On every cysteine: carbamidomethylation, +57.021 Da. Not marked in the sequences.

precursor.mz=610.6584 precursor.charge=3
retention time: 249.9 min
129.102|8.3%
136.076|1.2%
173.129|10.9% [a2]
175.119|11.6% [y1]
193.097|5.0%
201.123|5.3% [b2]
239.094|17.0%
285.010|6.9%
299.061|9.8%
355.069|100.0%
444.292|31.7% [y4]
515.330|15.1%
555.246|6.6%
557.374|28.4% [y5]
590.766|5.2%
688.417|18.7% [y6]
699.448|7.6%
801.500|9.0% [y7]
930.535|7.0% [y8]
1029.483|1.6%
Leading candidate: LSAASPNGAMELMLGLVR, probability 90%
Chemical formula: C78H136N22O24S2 | Mass error: -0.3 ppm | Bonds covered: 7 of 17 | Protein match: Transcriptional regulator, AraC family (PP_3526, Q88H39) | Position in protein: 180-197 | Species: Pseudomonas putida

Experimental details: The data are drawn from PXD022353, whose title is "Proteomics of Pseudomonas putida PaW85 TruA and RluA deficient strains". The sample derives from Pseudomonas putida KT2440. The sample: strain: PaW85 (KT2440 isogenic); material: whole cells; genotype: truA deletion; medium: M9 glucose + casamino acids; time: mid-log phase. The digestion used trypsin. Acquired on LTQ Orbitrap XL.